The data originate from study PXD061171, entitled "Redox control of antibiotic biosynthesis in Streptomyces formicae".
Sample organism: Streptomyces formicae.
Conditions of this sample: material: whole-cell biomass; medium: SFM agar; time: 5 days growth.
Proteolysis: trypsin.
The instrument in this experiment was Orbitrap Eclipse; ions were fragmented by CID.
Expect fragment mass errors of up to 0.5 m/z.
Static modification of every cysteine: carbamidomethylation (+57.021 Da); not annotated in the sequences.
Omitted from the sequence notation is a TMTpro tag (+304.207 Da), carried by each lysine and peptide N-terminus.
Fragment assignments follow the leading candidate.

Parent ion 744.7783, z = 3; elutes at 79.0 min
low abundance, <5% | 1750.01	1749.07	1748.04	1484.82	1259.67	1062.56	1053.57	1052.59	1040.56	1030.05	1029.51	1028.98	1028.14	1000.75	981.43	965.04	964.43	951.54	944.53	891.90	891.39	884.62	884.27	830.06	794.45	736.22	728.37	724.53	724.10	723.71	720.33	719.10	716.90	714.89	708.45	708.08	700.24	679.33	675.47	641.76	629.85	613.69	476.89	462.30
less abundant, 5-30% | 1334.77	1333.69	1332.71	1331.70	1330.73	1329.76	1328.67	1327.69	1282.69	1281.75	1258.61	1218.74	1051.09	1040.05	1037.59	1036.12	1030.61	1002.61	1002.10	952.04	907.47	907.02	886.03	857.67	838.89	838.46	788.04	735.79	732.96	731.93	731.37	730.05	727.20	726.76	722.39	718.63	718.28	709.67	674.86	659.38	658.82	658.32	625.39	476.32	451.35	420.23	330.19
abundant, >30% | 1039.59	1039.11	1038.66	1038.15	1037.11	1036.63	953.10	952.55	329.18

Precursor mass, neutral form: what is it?
Mass (neutral) 2231.313 Da, computed as (m/z − 1.00728) × 3.

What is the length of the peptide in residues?
15 residues.

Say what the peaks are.
329.18  y3
420.23  b1
476.32  b3 2+
625.39  b6 2+
658.32  y6
674.86  b7 2+
731.37  b8 2+
788.04  b9 2+
838.46  b10 2+
857.67  y13 2+
884.62  y8
907.02  y14 2+
951.54  b3
952.55  b12 2+
1030.61  b4-H2O
1281.75  y12
1282.69  y12 isotope
1331.70  b7-NH3
1332.71  b7-NH3 isotope

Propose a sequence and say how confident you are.
DVKPSNVLLTLDGPR
Assignment confidence: 99%

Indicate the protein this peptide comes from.
Putative serine/threonine protein kinase (KY5_4641, A0A291QD90), residues 137 to 151; the same sequence is also encoded elsewhere (other genes: 1).

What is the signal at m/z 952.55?
m/z 952.55: b12 2+, the first 12 residues (DVKPSNVLLTLD), charge 2+.

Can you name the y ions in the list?
y3, y6, y8, y12, y13 and y14.

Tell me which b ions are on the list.
b1, b3, b6, b7, b8, b9, b10 and b12.